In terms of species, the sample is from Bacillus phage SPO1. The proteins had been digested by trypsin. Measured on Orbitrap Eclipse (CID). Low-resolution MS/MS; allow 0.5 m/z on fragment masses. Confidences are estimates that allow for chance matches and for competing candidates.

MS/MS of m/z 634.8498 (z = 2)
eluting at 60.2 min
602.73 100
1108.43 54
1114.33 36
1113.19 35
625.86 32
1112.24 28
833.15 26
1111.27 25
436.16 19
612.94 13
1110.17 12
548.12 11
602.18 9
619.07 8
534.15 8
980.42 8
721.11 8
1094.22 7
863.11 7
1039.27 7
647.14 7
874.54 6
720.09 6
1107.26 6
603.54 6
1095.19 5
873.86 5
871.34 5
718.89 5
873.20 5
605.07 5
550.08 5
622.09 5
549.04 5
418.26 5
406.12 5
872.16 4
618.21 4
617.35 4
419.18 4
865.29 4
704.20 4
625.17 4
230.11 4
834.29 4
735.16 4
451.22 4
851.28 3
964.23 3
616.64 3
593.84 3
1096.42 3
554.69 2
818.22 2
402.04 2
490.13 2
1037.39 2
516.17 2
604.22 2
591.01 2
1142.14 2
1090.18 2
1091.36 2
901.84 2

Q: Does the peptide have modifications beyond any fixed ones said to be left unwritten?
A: Yes, the peptide bears a TMTpro tag on the N-terminus.

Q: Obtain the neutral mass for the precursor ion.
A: 1267.685 Da, found by subtracting 1.00728 from the m/z and multiplying the difference by 2.

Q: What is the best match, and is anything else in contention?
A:
1. [TMTpro]-TQLGEFNR (confidence 99%)

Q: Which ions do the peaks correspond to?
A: 406.12 -> b1 | 436.16 -> y3 | 516.17 -> b2-H2O | 534.15 -> b2 | 548.12 -> y4-NH3 | 549.04 -> y4-NH3 13C | 605.07 -> y5-NH3 | 619.07 -> a3 | 622.09 -> y5 | 625.86 -> prec-H2O²⁺ | 647.14 -> b3 | 704.20 -> b4 | 735.16 -> y6 | 833.15 -> b5 | 834.29 -> b5 13C | 863.11 -> y7 | 980.42 -> b6 | 1094.22 -> b7 | 1095.19 -> b7 13C

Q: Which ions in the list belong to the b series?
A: b1, b2, b3, b4, b5, b6 and b7.